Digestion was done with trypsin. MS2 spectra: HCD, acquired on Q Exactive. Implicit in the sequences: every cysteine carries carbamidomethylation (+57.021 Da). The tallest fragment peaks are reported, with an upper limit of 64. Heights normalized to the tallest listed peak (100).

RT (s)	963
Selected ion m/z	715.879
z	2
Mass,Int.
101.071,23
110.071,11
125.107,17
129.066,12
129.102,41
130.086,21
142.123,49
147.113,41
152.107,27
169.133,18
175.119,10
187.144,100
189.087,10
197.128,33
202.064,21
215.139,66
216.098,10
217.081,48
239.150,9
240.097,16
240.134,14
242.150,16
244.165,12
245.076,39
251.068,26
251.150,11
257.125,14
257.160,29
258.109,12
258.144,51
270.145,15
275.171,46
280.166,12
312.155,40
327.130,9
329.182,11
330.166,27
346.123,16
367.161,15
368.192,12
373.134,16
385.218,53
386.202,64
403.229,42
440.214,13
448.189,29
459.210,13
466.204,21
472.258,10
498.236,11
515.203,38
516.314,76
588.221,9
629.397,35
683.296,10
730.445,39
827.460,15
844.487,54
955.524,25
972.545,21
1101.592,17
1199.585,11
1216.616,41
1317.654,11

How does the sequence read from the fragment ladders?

The precursor's neutral mass is 1429.743 Da, given m/z 715.879 and charge 2+.

Take water plus a proton (19.018) as the start and read the y series from the C-terminus:
y1 147.113: +128.095 = K
y2 275.171: +128.058 = Q
y3 403.229: +128.058 = Q
y4 516.314: +113.085 = L/I
y5 629.397: +113.083 = L/I
y6 730.445: +101.048 = T
y7 844.487: +114.042 = N
y8 972.545: +128.058 = Q
y9 1101.592: +129.047 = E
y10 1216.616: +115.024 = D
y11 1317.654: +101.038 = T
Subtract the last y ion from the whole peptide (MH+): 113.10 = L/I

b series from the N-terminal end, starting value H+ (1.007):
b2 215.139: +214.132 = a gap consistent with L/I + T
b3 330.166: +115.027 = D
b4 459.210: +129.044 = E

Spectrum assigned to LTDEQNTLLQQK (calc. 1429.741 Da). Telling L from I takes more than these masses.

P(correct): 0.99
Marked peaks: {"a2": 187.144, "y4": 516.314, "b2": 215.139, "y3-NH3": 386.202, "y7": 844.487, "y3-H2O": 385.218, "y2-NH3": 258.144, "TD internal": 217.081, "y2": 275.171, "y3": 403.229, "y1": 147.113, "y1-H2O": 129.102, "y10": 1216.616, "b3-H2O": 312.155, "DE internal": 245.076, "y6": 730.445, "y5": 629.397, "b2-H2O": 197.128, "y2-H2O": 257.160, "b3": 330.166, "y8-NH3": 955.524, "imm. Q": 101.071, "y8": 972.545, "y1-NH3": 130.086, "y9": 1101.592, "LQ internal": 242.150, "TDE internal": 346.123, "DEQ internal": 373.134, "EQ-H2O internal": 240.097, "y7-NH3": 827.460, "QQ internal": 257.125, "b4": 459.210, "EQ internal": 258.109, "NTL internal": 329.182, "y11": 1317.654, "y10-NH3": 1199.585, "b6-H2O": 683.296, "TD-CO internal": 189.087, "NT internal": 216.098}